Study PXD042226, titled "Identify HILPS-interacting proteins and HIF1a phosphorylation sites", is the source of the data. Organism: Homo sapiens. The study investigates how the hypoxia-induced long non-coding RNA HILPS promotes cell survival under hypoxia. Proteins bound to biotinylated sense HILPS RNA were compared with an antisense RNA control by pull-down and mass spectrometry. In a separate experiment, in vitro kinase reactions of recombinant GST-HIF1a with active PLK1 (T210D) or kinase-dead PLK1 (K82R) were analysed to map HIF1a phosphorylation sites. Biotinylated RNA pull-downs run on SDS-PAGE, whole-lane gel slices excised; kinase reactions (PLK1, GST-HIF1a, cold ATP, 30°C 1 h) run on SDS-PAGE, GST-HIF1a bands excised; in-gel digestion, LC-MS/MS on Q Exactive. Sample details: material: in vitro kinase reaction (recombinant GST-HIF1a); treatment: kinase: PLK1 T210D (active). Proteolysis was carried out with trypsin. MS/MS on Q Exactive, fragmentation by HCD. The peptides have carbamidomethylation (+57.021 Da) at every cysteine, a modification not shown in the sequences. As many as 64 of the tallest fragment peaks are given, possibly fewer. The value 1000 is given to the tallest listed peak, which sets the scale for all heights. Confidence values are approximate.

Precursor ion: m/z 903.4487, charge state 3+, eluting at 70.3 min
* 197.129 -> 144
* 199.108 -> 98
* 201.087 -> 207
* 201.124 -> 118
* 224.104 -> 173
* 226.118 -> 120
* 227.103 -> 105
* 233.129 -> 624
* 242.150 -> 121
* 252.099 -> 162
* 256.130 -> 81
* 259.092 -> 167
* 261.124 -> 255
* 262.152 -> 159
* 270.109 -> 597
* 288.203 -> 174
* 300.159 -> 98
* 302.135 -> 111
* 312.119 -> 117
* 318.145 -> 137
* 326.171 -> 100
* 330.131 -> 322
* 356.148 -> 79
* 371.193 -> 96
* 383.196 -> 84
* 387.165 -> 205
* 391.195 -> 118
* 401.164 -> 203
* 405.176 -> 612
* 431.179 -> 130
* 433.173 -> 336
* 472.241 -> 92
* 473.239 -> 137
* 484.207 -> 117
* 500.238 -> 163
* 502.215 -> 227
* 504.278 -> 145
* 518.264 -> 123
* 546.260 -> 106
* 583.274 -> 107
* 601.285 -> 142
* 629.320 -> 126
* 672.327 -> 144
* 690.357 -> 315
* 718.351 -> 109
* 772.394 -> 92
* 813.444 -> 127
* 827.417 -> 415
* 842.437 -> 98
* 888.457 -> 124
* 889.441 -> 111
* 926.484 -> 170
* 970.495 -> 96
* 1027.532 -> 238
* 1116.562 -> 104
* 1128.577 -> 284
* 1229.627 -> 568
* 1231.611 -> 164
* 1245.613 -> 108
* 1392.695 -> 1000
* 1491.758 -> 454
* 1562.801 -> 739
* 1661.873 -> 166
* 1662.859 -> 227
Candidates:
- DGPYITAEEAVAVYTTTVHWLESR	99%
Modifications: none; Formula: C122H182N30O40; Explained intensity: 69%; Organism: Homo sapiens; Order not shown by the fragments: D1-P3, T6-A10, S23-R24
Peaks accounted for: 201.087 (int(AE)), 201.124 (int(TV)), 233.129 (int(PY-CO)), 242.150 (int(AVA)), 252.099 (b3-H2O), 259.092 (int(EE)), 261.124 (int(PY)), 262.152 (y2), 270.109 (b3), 300.159 (int(EAV)), 302.135 (int(TAE)), 312.119 (int(AEE-H2O)), 318.145 (int(GPY)), 330.131 (int(AEE)), 371.193 (int(EAVA)), 391.195 (y3), 405.176 (a4), 431.179 (int(TAEE)), 433.173 (b4), 504.278 (y4), 518.264 (a5), 546.260 (b5), 690.357 (y5), 827.417 (y6), 926.484 (y7), 1027.532 (y8), 1128.577 (y9), 1229.627 (y10), 1392.695 (y11), 1491.758 (y12), 1562.801 (y13), 1661.873 (y14)